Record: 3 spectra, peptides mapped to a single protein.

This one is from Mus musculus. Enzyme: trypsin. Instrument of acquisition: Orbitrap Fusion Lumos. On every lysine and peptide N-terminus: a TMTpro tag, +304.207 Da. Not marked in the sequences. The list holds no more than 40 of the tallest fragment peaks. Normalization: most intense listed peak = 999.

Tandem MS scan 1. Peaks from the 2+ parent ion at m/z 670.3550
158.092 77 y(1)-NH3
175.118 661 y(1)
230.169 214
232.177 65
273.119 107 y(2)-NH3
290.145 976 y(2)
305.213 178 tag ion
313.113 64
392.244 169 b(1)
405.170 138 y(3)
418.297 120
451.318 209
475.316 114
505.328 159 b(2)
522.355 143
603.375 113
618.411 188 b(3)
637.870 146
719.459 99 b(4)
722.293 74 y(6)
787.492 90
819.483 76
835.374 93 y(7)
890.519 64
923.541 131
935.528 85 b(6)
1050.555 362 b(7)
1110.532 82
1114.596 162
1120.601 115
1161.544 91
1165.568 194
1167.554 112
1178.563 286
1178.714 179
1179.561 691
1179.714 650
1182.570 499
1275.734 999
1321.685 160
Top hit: SLLTSEDDR
How sure: near certain

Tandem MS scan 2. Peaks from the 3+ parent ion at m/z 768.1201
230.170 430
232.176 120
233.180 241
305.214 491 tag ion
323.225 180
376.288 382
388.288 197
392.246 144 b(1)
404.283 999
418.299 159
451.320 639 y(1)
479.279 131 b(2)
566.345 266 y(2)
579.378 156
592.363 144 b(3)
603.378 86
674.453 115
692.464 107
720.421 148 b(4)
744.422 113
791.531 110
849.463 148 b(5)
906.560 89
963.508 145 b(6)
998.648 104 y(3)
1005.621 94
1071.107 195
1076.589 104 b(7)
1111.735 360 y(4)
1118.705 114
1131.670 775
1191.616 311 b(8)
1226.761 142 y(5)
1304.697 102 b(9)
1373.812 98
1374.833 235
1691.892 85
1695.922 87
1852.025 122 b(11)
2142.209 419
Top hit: SSLQENLDLKDK
How sure: near certain

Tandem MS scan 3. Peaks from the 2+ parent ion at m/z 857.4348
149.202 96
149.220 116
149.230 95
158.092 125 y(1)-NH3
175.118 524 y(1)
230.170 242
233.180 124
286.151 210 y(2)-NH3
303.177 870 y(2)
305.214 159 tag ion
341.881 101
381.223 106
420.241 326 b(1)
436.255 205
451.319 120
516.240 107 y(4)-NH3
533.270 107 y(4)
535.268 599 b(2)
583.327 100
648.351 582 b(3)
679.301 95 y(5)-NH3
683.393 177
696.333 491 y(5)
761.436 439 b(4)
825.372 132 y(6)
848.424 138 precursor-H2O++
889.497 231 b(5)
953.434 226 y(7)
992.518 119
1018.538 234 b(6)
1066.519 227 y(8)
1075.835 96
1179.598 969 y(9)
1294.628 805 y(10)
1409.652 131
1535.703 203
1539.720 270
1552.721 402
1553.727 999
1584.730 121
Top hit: DDLLQEYTEQR
How sure: near certain

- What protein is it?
  Supervillin (Svil, Q8K4L3).